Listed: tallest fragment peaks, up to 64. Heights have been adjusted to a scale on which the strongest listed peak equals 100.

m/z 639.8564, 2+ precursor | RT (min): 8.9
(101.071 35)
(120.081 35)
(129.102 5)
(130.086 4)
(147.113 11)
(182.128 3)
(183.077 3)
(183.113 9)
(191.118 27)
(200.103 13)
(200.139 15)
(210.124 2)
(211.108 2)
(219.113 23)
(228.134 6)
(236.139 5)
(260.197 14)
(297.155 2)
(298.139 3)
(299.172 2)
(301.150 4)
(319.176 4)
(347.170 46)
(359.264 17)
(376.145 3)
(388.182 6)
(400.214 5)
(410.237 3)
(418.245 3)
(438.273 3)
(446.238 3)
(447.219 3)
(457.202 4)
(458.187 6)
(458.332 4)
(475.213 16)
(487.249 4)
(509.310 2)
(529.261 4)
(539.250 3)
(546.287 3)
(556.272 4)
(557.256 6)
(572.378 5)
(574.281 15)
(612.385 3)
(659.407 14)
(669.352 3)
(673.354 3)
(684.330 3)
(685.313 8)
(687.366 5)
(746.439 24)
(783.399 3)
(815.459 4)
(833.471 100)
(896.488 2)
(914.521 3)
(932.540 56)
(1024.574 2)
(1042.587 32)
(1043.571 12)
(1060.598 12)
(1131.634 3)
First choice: FAQVSSSNVVLK
ID confidence: near certain, 99%
Modifications: none
Explained intensity: 79%
Bond coverage: 11 of 11
Ion assignments:
ion	m/z
Q immonium	101.071
F immonium	120.081
y1-H2O	129.102
y1-NH3	130.086
y1	147.113
a2	191.118
internal-AQ	200.103
internal-QV-CO	200.139
b2	219.113
internal-QV	228.134
y2	260.197
internal-AQV	299.172
internal-SNV	301.150
a3	319.176
b3	347.170
y3	359.264
internal-SSSN	376.145
internal-SSNV	388.182
a4	418.245
b4	446.238
y4	458.332
y5	572.378
y6	659.407
y7	746.439
y8-H2O	815.459
y8	833.471
y9-H2O	914.521
y9	932.540
y10-H2O	1042.587
y10-NH3	1043.571
y10	1060.598
y11	1131.634

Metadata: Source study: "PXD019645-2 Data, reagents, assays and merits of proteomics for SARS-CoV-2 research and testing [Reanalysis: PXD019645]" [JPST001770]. Proteins were digested with trypsin. The mass spectrometer was Orbitrap Fusion Lumos.